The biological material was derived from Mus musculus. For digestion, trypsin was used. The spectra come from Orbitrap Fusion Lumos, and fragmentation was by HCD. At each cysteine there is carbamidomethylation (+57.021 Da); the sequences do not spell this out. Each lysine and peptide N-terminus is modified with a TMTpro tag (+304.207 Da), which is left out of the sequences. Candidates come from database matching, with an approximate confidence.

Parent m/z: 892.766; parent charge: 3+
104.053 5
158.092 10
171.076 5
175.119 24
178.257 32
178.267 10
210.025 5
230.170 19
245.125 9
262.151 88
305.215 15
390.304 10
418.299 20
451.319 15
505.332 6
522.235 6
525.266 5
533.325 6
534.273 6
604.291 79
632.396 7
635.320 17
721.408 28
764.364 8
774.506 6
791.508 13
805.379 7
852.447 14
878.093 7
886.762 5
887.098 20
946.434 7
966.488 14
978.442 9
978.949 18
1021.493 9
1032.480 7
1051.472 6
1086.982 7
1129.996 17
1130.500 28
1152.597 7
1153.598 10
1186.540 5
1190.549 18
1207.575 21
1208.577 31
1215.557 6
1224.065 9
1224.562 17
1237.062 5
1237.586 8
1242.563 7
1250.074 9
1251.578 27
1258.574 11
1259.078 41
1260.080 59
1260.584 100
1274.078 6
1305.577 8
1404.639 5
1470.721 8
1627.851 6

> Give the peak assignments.
- y2, 262.15
- y10(2+), 604.29
- y10 iso1, 1208.58
- b4, 721.41
- y20(2+) iso1, 1130.50
- b20(2+), 1251.58
- y1, 175.12
- y10, 1207.58
- prec-17(3+), 887.10
- b1, 418.30
- y17(2+) iso1, 978.95
- y10-17, 1190.55
- y5, 635.32
- y20(2+), 1130.00
- whole tag, 305.22
- b6, 966.49
- b5, 852.45
- a1, 390.30
- y1-17, 158.09
- b16(2+), 1021.49
- y2-17, 245.13
- y17(2+), 978.44
- y11-17, 1305.58
- y6, 764.36
- y8-17, 1032.48
- y14(2+), 805.38
- b2, 505.33
- y4, 522.24
- prec-18(3+), 886.76
- imm M, 104.05
- y12-17, 1404.64

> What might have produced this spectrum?
LSSEMNTSTVN[+0.9840]SAREELMESR
Est. probability: 99%